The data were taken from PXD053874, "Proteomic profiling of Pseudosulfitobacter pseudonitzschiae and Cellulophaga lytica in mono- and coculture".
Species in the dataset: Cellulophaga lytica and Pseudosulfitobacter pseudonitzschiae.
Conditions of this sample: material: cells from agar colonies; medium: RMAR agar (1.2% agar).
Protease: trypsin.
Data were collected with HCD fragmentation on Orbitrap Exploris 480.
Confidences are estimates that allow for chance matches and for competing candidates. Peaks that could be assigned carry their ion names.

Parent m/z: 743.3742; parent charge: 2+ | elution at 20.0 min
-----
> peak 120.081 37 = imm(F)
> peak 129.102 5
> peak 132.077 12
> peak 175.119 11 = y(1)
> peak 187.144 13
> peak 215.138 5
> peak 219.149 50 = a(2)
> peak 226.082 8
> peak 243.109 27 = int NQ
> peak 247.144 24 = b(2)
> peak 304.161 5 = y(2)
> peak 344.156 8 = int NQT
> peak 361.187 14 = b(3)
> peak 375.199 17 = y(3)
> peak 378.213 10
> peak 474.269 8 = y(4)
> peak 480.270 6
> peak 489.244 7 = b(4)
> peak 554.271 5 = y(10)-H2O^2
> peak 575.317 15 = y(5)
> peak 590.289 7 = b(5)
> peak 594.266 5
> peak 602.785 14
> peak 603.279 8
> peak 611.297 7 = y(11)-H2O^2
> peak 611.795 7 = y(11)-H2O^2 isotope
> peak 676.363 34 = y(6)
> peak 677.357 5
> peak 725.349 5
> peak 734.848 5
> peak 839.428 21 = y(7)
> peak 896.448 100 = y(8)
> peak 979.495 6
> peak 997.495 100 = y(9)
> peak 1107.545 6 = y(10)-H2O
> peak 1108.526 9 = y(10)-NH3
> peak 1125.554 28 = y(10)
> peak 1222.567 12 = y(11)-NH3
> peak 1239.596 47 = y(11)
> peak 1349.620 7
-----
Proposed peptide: FVNQTGYTTVAER
ID confidence: high
PTMs: none
Elemental formula: C65H100N18O22
Cleavages seen: 11 of 12
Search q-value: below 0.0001
Organism: Cellulophaga lytica